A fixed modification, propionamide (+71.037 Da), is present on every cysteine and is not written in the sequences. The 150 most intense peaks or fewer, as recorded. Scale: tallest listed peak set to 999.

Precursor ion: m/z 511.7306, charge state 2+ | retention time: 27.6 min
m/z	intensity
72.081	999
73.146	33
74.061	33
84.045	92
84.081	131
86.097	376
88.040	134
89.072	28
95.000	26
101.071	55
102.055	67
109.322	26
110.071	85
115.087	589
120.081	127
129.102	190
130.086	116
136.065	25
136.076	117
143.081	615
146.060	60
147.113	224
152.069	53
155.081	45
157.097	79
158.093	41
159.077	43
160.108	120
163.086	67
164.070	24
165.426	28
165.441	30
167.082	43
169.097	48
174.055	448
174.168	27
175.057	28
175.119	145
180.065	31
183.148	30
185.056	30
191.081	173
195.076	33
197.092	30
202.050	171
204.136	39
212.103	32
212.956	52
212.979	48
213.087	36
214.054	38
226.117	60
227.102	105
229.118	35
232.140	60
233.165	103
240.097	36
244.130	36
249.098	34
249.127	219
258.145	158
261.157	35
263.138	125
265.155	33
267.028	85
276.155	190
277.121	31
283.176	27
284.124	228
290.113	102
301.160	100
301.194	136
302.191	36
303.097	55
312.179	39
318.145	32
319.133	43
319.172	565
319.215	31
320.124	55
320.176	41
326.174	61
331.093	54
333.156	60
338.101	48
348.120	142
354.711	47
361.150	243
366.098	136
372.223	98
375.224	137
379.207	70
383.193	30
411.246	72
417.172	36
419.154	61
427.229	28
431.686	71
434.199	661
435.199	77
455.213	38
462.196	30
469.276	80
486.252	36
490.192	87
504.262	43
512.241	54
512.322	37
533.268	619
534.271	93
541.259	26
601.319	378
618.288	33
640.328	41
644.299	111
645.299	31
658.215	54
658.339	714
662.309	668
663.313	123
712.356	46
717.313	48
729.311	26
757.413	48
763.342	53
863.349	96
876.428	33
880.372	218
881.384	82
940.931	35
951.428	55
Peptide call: AAW[+31.9898]EVDSGR 0.90
Modified residues: dioxidation on W3
Intensity explained: 47%
Backbone bonds with an ion: 7 of 8
Protein's organism: Bos taurus
Residues whose order the peaks leave open: none
Matched peaks: 175.12: y1 | 232.14: y2 | 319.17: y3 | 434.20: y4 | 533.27: y5 | 662.31: y6 | 880.37: y7 | 143.08: b2 | 361.15: b3 | 490.19: b4 | 158.09: y1-NH3 | 301.16: y3-H2O | 417.17: y4-NH3 | 644.30: y6-H2O | 863.35: y7-NH3 | 431.69: y7-H2O++ | 115.09: a2 | 333.16: a3 | 462.20: a4 | 229.12: internal EV | 290.11: internal AW[+31.9898] | 320.12: internal W[+31.9898]E-CO | 348.12: internal W[+31.9898]E | 419.15: internal AW[+31.9898]E | 72.08: imm. V | 84.05: imm. E-H2O | 88.04: imm. D | 102.06: imm. E | 320.18: y3 isotope | 435.20: y4 isotope | 534.27: y5 isotope | 645.30: y6-H2O isotope | 663.31: y6 isotope

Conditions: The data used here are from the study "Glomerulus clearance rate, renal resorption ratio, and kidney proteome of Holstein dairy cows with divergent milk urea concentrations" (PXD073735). The biological source of the sample is Bos taurus. Conditions of this sample: strain: German Holstein; material: kidney cortex and medulla; medium: total mixed ration, 15% crude protein. The sample was digested using trypsin. Instrument | Q Exactive HF.